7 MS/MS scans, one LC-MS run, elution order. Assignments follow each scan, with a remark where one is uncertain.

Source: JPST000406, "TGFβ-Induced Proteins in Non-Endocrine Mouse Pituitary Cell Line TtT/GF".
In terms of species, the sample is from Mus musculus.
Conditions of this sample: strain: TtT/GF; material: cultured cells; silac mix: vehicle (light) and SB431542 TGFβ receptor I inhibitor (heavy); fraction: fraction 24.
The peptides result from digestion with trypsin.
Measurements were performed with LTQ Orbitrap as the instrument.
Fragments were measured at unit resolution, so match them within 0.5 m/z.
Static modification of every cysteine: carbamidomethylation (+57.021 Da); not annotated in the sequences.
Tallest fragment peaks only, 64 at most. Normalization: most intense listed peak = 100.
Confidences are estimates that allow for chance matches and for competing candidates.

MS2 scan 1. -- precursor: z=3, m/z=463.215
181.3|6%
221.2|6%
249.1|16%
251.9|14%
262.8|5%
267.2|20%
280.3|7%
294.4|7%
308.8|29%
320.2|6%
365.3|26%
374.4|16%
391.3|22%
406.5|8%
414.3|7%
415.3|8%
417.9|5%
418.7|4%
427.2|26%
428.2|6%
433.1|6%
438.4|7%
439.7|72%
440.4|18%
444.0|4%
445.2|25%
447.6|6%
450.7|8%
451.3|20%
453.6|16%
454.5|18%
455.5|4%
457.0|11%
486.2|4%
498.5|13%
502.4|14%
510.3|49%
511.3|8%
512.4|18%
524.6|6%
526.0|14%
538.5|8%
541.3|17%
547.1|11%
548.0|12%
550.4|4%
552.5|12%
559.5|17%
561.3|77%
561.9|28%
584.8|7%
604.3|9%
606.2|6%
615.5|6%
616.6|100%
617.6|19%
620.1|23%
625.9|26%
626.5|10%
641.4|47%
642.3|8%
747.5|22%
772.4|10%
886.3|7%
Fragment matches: y1 (181.3), y2 (294.4), y3 (365.3), y4 (502.4), y4^2 (251.9), y5 (559.5), y5^2 (280.3), y6 (616.6), y6^2 (308.8), y7 (747.5), y7^2 (374.4), y8^2 (439.7), y10^2 (526.0), y11^2 (561.3), y12^2 (625.9), b2 (267.2), b5 (510.3), b6 (641.4), b7 (772.4), b8^2 (415.3), b9 (886.3), b9^2 (444.0), b10^2 (512.4), b11^2 (548.0), b12^2 (604.3), y11-H2O^2 (552.5), b3-H2O (320.2), b8-H2O^2 (406.5), b5+i (511.3), y6+i (617.6), b6+i (642.3)
Possible peptides:
  HEAGDMMGGHAIR[Label:13C(6)] - 0.99
From protein: Cathepsin B (Ctsb, P10605); Location: 269-281; Species: Mus musculus

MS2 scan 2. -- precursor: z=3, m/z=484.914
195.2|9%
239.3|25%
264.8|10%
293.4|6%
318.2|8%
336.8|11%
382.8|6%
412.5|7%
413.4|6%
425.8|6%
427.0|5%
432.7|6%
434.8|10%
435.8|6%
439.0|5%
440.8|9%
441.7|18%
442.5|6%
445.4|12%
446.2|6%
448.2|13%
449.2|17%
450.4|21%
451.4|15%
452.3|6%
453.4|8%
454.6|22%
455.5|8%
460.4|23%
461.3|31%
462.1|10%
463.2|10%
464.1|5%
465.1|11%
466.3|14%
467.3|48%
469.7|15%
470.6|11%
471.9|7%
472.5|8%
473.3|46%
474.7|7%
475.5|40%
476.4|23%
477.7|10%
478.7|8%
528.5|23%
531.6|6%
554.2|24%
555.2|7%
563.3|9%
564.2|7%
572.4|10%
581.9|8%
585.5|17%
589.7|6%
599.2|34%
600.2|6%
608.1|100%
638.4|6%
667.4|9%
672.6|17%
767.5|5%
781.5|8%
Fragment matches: y2 (318.2), y4 (528.5), y4^2 (264.8), y5 (585.5), y6 (672.6), y6^2 (336.8), y8^2 (450.4), y10^2 (572.4), y11^2 (608.1), b2 (239.3), b5 (554.2), b6 (667.4), b7 (781.5), b8^2 (434.8), b9-H2O^2 (454.6), b5+i (555.2)
Possible peptides:
  THAEDLNSGPLHR[Label:13C(6)] - 0.99
From protein: Tyrosine-protein kinase Fer (Fer, P70451); Location: 87-99; Species: Mus musculus

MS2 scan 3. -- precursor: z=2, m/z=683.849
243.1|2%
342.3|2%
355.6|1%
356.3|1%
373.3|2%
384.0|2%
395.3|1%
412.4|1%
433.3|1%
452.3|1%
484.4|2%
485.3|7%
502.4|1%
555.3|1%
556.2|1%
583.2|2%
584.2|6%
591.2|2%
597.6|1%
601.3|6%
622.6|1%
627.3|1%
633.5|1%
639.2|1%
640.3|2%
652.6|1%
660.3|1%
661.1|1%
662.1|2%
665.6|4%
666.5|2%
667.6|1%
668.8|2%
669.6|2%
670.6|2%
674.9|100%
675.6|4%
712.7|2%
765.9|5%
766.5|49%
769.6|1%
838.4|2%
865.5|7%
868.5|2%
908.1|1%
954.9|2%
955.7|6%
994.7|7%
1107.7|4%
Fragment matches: y6 (766.5), y7 (865.5), y8 (994.7), y9 (1107.7), b5 (601.3), b4-H2O (484.4), b4-NH3 (485.3), b8-NH3 (955.7), a6 (670.6), precursor-H2O^2 (674.9)
Possible peptides:
  QMIEVPNCITR[Label:13C(6)] - 0.99

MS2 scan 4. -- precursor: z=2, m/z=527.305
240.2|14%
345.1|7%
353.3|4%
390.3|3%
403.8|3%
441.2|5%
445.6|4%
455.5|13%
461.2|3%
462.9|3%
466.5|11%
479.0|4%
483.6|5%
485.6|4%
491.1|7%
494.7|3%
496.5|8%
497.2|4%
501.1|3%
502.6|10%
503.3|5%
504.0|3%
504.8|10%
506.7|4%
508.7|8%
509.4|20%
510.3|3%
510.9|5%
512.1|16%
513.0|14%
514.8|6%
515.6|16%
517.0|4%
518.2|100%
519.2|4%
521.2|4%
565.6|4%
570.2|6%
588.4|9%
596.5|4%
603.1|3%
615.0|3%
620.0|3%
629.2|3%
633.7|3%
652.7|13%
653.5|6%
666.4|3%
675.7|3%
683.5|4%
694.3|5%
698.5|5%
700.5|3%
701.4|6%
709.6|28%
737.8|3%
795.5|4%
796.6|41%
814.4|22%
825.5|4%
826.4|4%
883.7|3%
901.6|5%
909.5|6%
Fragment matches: y3 (353.3), y4 (466.5), y5 (652.7), y6 (709.6), y7 (796.6), y8^2 (455.5), b4 (345.1), b6 (588.4), b7 (701.4), b8 (814.4), b9 (901.6), b7-H2O (683.5), y2 or b3-H2O (240.2), precursor-H2O^2 (518.2), y5+i (653.5)
Possible peptides:
  GSLSGWILSK[Label:13C(6)] - 0.99
From protein: Calnexin (Canx, P35564); Location: 79-88; Species: Mus musculus

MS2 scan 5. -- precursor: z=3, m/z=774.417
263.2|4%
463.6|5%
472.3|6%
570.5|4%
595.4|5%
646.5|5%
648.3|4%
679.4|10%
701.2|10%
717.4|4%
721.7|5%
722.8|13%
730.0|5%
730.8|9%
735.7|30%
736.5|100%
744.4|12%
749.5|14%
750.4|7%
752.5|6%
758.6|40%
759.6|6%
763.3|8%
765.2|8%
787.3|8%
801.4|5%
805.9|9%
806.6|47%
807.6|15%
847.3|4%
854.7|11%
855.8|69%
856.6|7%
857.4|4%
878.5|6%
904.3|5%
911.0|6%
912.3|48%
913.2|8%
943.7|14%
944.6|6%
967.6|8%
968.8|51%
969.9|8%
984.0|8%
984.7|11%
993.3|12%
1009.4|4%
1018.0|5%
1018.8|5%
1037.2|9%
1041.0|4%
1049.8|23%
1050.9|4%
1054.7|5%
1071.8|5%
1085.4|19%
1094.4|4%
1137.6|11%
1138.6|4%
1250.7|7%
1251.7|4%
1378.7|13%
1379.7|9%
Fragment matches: y8 (806.6), y9 (943.7), y10 (1071.8), y13^2 (722.8), y15^2 (855.8), y16^2 (912.3), y17^2 (968.8), y18^3 (679.4), y20^3 (736.5), b8 (878.5), b10 (1137.6), b11 (1250.7), b12 (1378.7), b13^2 (758.6), b18^2 (993.3), b19^2 (1049.8), b20^2 (1085.4), y10-NH3 (1054.7), b6-NH3 (595.4), b18-H2O^2 (984.0), b7 or b13-H2O^2 (749.5), y8+i (807.6), y9+i (944.6), b10+i (1138.6), b11+i (1251.7), b12+i (1379.7)
Possible peptides:
  DGNVLLHEMQIQHPTASLIAK[Label:13C(6)] - 0.50
  DGNVLLHEMQIQHPTASIIAK[Label:13C(6)] - 0.50
The I/L forms fit the peaks equally well.

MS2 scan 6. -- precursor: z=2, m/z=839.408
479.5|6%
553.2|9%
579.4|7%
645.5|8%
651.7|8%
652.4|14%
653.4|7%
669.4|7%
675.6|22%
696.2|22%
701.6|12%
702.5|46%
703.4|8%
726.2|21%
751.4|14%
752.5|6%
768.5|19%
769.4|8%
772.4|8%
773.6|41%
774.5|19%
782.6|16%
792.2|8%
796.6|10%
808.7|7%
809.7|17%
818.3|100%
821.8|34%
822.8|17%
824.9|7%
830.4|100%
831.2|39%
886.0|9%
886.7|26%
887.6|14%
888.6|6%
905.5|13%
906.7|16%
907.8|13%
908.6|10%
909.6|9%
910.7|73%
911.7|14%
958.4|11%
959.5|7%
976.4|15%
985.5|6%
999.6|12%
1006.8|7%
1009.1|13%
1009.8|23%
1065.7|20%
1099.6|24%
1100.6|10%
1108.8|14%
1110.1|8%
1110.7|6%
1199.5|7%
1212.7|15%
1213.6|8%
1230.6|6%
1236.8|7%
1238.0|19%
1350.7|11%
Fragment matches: y5 (645.5), y6 (702.5), y7 (773.6), y8 (886.7), y9 (999.6), y11 (1230.6), y12^2 (696.2), b7 (905.5), b8 (976.4), y11-H2O (1212.7), b8-H2O (958.4), precursor-H2O^2 (830.4), y6+i (703.4), b8-H2O+i (959.5)
Possible peptides:
  WTCCALLAGSEYLK[Label:13C(6)] - 0.99
From protein: Eukaryotic translation initiation factor 3 subunit D (Eif3d, O70194); Location: 435-448; Species: Mus musculus

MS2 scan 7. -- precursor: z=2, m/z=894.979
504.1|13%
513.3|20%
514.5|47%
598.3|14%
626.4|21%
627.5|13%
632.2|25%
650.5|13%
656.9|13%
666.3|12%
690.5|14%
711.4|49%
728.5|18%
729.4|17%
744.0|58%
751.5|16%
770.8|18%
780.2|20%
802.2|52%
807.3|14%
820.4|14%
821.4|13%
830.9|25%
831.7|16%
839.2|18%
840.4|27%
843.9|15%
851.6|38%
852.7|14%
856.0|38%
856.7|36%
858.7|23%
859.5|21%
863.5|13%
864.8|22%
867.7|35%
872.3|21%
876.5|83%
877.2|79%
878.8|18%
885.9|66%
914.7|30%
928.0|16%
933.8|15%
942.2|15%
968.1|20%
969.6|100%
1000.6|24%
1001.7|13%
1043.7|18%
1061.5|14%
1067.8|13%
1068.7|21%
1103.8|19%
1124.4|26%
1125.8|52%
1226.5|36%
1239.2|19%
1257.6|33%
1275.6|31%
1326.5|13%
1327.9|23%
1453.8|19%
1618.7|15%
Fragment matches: y4 (514.5), y6 (728.5), y7 (856.7), y8 (969.6), y9 (1068.7), y10 (1125.8), y11 (1226.5), y12 (1327.9), y14^2 (780.2), y15^2 (830.9), b8 (820.4), b10 (1061.5), b12 (1275.6), b12-H2O (1257.6), precursor-H2O^2 (885.9)
Possible peptides:
  ETACTTGVLQTLTLFK[Label:13C(6)] - 0.99